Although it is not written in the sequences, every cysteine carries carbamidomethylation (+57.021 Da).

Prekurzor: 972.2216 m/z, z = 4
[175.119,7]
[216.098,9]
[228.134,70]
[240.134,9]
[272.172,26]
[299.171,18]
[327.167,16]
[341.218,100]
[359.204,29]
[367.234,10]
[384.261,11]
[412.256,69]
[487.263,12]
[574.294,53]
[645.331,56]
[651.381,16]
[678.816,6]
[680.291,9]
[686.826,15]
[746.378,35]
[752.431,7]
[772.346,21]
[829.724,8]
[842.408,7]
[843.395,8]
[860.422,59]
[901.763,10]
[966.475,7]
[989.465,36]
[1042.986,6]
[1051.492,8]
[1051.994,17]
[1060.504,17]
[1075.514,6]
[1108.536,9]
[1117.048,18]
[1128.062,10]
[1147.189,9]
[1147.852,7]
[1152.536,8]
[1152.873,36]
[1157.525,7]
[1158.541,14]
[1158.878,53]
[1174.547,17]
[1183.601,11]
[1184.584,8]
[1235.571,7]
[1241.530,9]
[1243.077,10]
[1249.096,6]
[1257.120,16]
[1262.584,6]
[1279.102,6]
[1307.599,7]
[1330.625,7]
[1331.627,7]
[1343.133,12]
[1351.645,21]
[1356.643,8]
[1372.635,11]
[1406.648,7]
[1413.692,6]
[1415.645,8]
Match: LNLAPAATTSNEPSGNNPPTHLSLDPTNAENTASQSPR as its M+1 isotope - very likely, 90%
Modified residues: none | Chemical formula: C161H258N50O62 | Explained intensity: 74% | Cleavages seen: 19 of 37 | Measured neutral mass: 3884.857 Da (M+1 peak) | Residues the ladder does not order: L1-N2, P5-A7, T9-E12, P13-N17, P18-D25, P26-T27
Fragment ions: y1 175.119 | TN internal 216.098 | b2 228.134 | APA internal 240.134 | y2 272.172 | NLA internal 299.171 | b3 341.218 | y3 359.204 | a4 384.261 | b4 412.256 | y4 487.263 | y5 574.294 | y6 645.331 | b7 651.381 | y13^2+ 686.826 | y7 746.378 | b8 752.431 | y8-H2O 842.408 | y8-NH3 843.395 | y8 860.422 | y9 989.465 | y10 1060.504 | y21-NH3^2+ 1108.536 | y21^2+ 1117.048 | y11-NH3 1157.525 | y34^3+ 1158.541 | y34^3+ iso1 1158.878 | y11 1174.547 | b12 1183.601 | b25^2+ 1257.120 | y26-NH3^2+ 1343.133 | y26^2+ 1351.645 | y13 1372.635

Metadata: The sample was obtained from Homo sapiens. Recorded for this sample: material: cells; strain: 143B.TK- and its rho0 derivative (mixed); method: SILAC labelling, Q Exactive; silac mix: rho0 cells versus parental 143B.TK- cells. Cleaved with trypsin. Fragmentation by HCD.